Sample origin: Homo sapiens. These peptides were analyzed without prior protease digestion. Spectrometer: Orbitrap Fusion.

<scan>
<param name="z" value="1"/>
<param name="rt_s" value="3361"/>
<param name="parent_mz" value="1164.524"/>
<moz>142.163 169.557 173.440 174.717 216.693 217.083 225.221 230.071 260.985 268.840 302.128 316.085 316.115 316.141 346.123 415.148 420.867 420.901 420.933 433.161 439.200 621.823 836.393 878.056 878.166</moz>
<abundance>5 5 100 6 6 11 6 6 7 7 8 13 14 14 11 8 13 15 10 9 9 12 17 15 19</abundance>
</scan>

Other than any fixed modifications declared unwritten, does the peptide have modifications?
No, there is none to report.

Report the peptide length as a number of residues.
A total of 9 residues.

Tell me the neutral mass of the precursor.
Using (m/z − 1.00728) × 1, the mass is 1163.517 Da.

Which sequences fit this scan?
* SEESFKQYF 0.98

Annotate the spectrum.
ion	m/z
b(2)	217.08
b(3)	346.12
b(4)	433.16
b(7)	836.39
y(3)-18	439.20
b(4)-18	415.15

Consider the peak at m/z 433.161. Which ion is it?
The ion observed at m/z 433.161 is b(4). It represents the first 4 residues (SEES), charge 1+.